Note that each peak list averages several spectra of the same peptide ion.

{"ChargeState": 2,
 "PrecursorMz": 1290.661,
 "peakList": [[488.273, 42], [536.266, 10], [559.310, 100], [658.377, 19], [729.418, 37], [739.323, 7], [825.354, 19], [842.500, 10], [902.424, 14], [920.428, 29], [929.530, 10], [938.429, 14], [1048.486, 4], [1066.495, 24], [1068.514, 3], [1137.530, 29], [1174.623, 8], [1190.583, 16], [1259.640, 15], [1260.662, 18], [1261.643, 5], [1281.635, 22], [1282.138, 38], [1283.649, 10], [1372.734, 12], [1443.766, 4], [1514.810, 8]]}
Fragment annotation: y5+ (488.273) | y6+ (559.310) | y7+ (658.377) | y8+ (729.418) | y9+ (842.500) | y10+ (929.530) | y13+ (1259.640) | y14+ (1372.734) | y15+ (1443.766) | y16+ (1514.810) | y24++ (1190.583) | b5+ (536.266) | b8+ (825.354) | b9+ (938.429) | b10+ (1066.495) | b11+ (1137.530) | b9-H2O+ (920.428) | b10-H2O+ (1048.486) | precursor-H2O++ (1281.635) | precursor-NH3++ (1282.138) | y13+ M+1 (1260.662)
Peptide call: SLTYADSSLQAALSQDSLAVAGNAVK
Chance of being right: 99%
PTMs: none; Calculated mass: 2579.3079 Da; Intensity explained: 91%; Bonds covered: 14 of 25

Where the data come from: Sample species: Zea mays. Tandem mass spectra were obtained by CID.